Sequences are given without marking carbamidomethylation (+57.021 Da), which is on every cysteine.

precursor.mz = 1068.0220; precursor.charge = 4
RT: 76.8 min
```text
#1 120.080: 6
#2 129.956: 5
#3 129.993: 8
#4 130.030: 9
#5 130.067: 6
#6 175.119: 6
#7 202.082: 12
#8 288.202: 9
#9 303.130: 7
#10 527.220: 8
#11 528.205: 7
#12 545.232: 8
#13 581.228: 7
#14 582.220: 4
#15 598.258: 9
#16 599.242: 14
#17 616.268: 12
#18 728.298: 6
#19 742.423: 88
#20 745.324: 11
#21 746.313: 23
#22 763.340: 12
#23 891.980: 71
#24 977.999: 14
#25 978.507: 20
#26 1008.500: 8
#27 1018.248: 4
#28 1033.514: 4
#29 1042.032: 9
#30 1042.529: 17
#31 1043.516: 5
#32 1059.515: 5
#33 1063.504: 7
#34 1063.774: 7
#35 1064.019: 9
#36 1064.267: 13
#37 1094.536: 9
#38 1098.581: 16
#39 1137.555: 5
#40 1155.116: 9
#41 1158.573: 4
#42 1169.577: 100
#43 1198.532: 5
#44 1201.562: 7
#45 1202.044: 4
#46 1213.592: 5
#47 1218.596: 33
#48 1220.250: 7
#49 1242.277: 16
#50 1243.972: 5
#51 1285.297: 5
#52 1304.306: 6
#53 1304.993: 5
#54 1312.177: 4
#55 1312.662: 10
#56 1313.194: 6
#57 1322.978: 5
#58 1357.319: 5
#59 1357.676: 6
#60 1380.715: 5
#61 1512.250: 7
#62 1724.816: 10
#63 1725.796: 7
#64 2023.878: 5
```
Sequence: SNTGGQAFPQCVFDHWQILQGDPSDPATRPFQVVAEIR (90%)
Mods: only the fixed ones
Calculated monoisotopic mass: 4268.0498 Da
Mass error: +2.1 ppm
Intensity explained: 77%
Interpreted peaks: 1169.577: y30+++; 742.423: y13++; 891.980: y16++; 1218.596: y31+++; 746.313: b8-NH3+; 978.507: y18++ 13C; 1042.529: y19++ 13C; 1242.277: y32+++; 1098.581: y20++; 599.242: b7-NH3+; 977.999: y18++; 1064.267: parent-NH3++++ 13C2; 202.082: b2+; 763.340: b8+; 616.268: b7+; 745.324: b8-H2O+; 598.258: b7-H2O+; 288.202: y2+; 1094.536: y28+++; 1042.032: y19++; 1064.019: parent-NH3++++ 13C; 1155.116: y21++; 527.220: b6-H2O+; 545.232: b6+; 528.205: b6-NH3+; 1063.774: parent-NH3++++; 1063.504: parent-H2O++++; 303.130: b3+; 120.080: immonium F; 175.119: y1+; 1322.978: y35+++; 1380.715: y24++; 1033.514: y19-NH3++; 1312.177: y23++

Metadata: The sample originates from Scophthalmus maximus. Digestion protease: trypsin. Fragment spectra were generated by HCD and measured on Q Exactive HF.